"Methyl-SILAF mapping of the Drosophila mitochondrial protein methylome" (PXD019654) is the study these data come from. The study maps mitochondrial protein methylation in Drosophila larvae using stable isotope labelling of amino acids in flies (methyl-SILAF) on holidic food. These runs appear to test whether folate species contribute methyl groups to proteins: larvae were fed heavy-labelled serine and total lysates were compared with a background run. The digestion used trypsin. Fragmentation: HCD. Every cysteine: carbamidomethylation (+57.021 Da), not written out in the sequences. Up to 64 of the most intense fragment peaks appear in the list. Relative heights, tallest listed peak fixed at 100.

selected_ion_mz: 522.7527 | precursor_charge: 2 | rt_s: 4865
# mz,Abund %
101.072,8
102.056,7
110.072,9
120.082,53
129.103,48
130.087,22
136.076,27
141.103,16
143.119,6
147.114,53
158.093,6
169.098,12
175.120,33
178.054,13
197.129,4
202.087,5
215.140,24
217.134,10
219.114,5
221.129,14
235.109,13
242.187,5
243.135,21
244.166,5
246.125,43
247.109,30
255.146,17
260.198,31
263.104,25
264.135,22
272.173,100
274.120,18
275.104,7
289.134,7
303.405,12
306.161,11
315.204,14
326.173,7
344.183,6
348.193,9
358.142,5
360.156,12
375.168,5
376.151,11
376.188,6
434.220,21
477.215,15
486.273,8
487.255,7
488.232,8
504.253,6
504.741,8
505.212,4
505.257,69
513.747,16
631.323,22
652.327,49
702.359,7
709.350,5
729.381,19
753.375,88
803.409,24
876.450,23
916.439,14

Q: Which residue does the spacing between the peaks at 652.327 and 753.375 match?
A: A difference of 101.048 is observed; it matches threonine (T), residue mass 101.048.

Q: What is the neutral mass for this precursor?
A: 1043.491 Da, the result of (m/z minus 1.00728) times 2.

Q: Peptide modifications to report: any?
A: No, none to report.

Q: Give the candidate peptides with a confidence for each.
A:
* QYTFAQMR, 0.99

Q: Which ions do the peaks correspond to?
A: 101.072 -> a1, 120.082 -> immonium F, 136.076 -> immonium Y, 158.093 -> y1-NH3, 175.120 -> y1, 264.135 -> a2, 274.120 -> b2-H2O, 275.104 -> b2-NH3, 289.134 -> y2-NH3, 306.161 -> y2, 375.168 -> b3-H2O, 376.151 -> b3-NH3, 434.220 -> y3, 488.232 -> y4-NH3, 505.257 -> y4, 513.747 -> precursor-H2O^2, 652.327 -> y5, 753.375 -> y6, 916.439 -> y7

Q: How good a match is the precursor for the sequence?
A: With a calculated m/z of 522.7502, the error comes to +4.8 ppm.

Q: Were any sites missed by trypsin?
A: No.

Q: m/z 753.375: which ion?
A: The signal at m/z 753.375 corresponds to y6, namely the last 6 residues (TFAQMR), charge 1+.